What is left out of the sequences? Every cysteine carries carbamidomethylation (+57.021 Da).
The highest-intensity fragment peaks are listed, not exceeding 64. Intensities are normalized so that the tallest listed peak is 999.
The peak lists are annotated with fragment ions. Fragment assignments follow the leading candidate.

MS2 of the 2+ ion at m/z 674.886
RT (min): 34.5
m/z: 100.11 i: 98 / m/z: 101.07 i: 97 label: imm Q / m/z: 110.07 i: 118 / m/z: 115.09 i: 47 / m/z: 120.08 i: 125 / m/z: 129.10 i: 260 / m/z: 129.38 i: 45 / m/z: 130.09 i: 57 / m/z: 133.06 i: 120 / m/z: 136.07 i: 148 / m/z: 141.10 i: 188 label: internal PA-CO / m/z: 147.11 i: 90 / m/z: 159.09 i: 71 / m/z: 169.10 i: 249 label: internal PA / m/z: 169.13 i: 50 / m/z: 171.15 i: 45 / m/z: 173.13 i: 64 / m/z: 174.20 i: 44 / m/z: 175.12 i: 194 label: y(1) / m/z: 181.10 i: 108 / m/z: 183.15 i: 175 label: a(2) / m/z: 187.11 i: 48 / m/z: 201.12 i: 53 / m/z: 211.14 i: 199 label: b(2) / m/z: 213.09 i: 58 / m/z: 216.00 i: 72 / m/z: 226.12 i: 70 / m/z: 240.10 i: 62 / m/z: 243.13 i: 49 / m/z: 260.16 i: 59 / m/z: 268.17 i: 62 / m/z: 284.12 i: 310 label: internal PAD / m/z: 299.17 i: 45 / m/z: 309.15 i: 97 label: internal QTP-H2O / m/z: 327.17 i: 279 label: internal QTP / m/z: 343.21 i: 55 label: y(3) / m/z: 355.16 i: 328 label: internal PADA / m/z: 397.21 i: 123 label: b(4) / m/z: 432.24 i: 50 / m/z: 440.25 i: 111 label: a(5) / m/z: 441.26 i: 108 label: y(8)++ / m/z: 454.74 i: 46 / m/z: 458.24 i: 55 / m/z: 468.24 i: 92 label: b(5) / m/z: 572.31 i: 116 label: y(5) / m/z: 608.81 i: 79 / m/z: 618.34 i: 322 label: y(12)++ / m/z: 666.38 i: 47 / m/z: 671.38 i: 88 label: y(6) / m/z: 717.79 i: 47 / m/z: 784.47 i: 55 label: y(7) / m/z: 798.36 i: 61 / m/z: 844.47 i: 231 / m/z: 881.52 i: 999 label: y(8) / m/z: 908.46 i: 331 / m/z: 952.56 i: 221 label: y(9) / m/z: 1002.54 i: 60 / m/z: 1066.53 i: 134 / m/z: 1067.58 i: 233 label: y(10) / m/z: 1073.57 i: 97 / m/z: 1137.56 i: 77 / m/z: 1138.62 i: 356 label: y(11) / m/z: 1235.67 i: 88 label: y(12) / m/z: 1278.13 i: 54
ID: IPADAPLVQTPAR
Chance of being right: 99%
Mods: none
Matched intensity: 60%
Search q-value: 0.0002
Protein match: ER-bound oxygenase mpaB/mpaB'/Rubber oxygenase catalytic domain-containing protein (Rv0826, O53837)
Protein positions: 321-333
Stretches of unproven order: Q9-T10, P11-A12

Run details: Organisms in this study: Homo sapiens and Mycobacterium tuberculosis H37Rv. The sample: material: exhaled breath condensate; extract: total protein, trypsin digest. Protein digestion was performed with trypsin. These spectra were measured on Q Exactive HF-X.